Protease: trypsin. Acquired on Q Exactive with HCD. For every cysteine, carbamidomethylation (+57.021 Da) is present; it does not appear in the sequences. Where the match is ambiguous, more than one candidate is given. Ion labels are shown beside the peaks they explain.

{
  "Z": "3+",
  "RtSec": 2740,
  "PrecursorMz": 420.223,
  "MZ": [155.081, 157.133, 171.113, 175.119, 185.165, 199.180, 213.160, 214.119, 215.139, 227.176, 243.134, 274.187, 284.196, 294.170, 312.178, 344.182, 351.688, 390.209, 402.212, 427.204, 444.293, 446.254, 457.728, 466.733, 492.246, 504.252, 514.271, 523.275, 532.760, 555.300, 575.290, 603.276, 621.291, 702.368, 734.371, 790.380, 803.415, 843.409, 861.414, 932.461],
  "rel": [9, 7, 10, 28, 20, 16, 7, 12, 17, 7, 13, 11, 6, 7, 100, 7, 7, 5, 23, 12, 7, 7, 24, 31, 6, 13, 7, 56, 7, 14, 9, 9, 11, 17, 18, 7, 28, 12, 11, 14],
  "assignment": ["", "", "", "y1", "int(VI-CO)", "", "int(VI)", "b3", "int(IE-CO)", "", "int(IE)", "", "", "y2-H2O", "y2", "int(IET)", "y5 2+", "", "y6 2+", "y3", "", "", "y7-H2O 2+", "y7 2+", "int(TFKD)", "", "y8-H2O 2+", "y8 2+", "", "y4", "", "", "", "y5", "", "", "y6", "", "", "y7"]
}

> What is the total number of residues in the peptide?
A total of 11 residues.

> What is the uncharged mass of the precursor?
(m/z − 1.00728) × 3 = 1257.647 Da.

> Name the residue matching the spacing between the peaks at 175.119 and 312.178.
gap=137.059; residue=histidine (H); residue mass=137.059

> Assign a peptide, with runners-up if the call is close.
GGVIETFKDHR
Match confidence: 99%
Lower-ranked matches: none in contention
Probably co-isolated: AVLIAGGTANNTR/3 at m/z 419.90, with b2 (171.113) | b3 (284.196) | y3 (390.209) | y4 (504.252) | y5 (575.290) | y8 (790.380) | y9 (861.414)